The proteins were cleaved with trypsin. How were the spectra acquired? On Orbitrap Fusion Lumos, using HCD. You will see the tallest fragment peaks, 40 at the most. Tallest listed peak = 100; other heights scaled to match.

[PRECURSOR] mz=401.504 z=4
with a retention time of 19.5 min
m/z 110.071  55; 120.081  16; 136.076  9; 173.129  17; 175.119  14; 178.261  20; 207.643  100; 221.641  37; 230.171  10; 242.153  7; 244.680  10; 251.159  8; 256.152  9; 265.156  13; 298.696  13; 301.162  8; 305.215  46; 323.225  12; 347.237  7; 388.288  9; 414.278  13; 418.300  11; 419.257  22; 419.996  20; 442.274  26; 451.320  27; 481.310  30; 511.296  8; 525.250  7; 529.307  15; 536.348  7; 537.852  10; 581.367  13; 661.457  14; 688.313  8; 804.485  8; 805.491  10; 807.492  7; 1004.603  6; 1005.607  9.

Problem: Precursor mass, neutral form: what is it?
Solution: 1601.987 Da, calculated as (m/z − 1.00728) × 4.

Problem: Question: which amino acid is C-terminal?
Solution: K, that is, lysine.

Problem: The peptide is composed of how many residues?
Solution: 9 residues long.

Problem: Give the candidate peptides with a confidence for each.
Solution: [+304.2071]-HSLSGRPLK[+304.2071] (very strong, 99%)

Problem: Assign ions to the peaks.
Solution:
451.320  y1
661.457  y3
481.310  y6 2+
537.852  y7 2+
581.367  y8 2+
442.274  b1
221.641  b1 2+
529.307  b2
265.156  b2 2+
511.296  b2-H2O
256.152  b2-H2O 2+
414.278  a1
301.162  internal SGR
110.071  immonium H
305.215  whole tag

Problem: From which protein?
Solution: Heterogeneous nuclear ribonucleoprotein M (Hnrnpm, Q9D0E1), residues 134 to 142.